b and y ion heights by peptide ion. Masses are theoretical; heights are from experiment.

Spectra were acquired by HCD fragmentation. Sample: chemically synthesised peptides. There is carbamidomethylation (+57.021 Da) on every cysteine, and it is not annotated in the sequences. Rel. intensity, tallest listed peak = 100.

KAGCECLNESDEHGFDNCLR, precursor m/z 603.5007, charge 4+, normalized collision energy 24
175.119 3 y1
200.139 2 b2
257.161 1 b3
273.621 3 b5²⁺
288.203 5 y2
353.636 20 b6²⁺
410.178 5 b7²⁺
417.191 8 b4
448.234 2 y3
467.199 7 b8²⁺
509.730 7 y8²⁺
531.551 6 y13³⁺
531.721 10 b9²⁺
546.234 18 b5
562.277 7 y4
569.246 3 y14³⁺
574.251 8 y9²⁺
631.765 16 y10²⁺
675.281 73 y11²⁺
677.304 3 y5
706.265 56 b6
739.802 65 y12²⁺
796.823 100 y13²⁺
819.349 18 b7
853.365 19 y14²⁺
881.393 9 y7
933.392 6 b8
1018.452 2 y8

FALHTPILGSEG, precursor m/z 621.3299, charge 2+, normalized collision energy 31
205.082 32 y2
219.113 8 b2
292.114 24 y3
332.197 2 b3
334.182 2 b6²⁺
349.135 20 y4
390.724 5 b7²⁺
447.266 11 b8²⁺
462.219 21 y5
469.256 24 b4
475.777 6 b9²⁺
519.293 4 b10²⁺
570.303 100 b5
575.304 5 y6
583.814 1 b11²⁺
667.356 7 b6
672.356 5 y7
773.404 2 y8
780.440 76 b7
893.524 40 b8
910.463 1 y9
950.546 31 b9
1023.547 2 y10
1037.578 19 b10

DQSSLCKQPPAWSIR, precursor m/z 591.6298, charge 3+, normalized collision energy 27
175.119 16 y1
244.093 42 b2
331.125 5 b3
365.206 11 y6²⁺
375.235 5 y3
413.732 100 y7²⁺
474.216 11 b8²⁺
561.314 16 y4
621.824 11 y10²⁺
632.352 11 y5
678.366 11 y11²⁺
721.882 16 y12²⁺
729.404 58 y6
765.398 74 y13²⁺
819.367 5 b7
826.457 63 y7
947.425 32 b8
954.516 11 y8

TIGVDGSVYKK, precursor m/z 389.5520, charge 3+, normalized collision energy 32
147.113 30 y1
215.139 16 b2
269.173 2 y4²⁺
272.160 4 b3
275.208 36 y2
312.689 2 y5²⁺
341.200 7 y6²⁺
398.714 11 y7²⁺
438.271 45 y3
448.248 3 y8²⁺
476.759 8 y9²⁺
537.340 14 y4
624.372 10 y5
681.393 45 y6
796.420 100 y7
952.510 6 y9

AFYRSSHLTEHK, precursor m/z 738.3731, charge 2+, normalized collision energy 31
147.113 11 y1
219.113 5 b2
284.172 66 y2
413.214 11 y3
425.204 6 b7²⁺
481.746 3 b8²⁺
514.262 19 y4
532.270 7 b9²⁺
538.277 6 b4
596.791 29 b10²⁺
625.309 3 b5
627.346 9 y5
629.320 5 y10²⁺
665.320 52 b11²⁺
702.855 3 y11²⁺
712.341 7 b6
764.405 4 y6
849.400 24 b7
938.469 8 y8
962.484 29 b8
1063.532 18 b9
1192.575 100 b10
1329.633 8 b11

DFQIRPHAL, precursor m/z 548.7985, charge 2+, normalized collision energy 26
132.102 12 y1
203.139 18 y2
263.103 26 b2
391.161 38 b3
417.751 40 y7²⁺
437.251 29 y4
447.733 100 b7²⁺
483.251 83 b8²⁺
491.285 42 y8²⁺
593.352 45 y5
660.346 60 b5
706.436 49 y6
834.494 55 y7
894.458 39 b7

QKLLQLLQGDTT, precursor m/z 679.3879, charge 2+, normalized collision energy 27
120.066 28 y1
221.113 100 y2
257.161 11 b2
336.140 4 y3
362.739 4 b6²⁺
370.245 29 b3
393.162 18 y4
419.281 5 b7²⁺
483.329 33 b4
521.220 87 y5
569.335 22 b10²⁺
619.859 31 b11²⁺
634.304 50 y6
724.472 34 b6
747.388 32 y7
837.556 48 b7
875.447 18 y8
965.614 41 b8
988.531 7 y9
1022.636 7 b9
1101.615 7 y10
1137.663 34 b10
1238.710 4 b11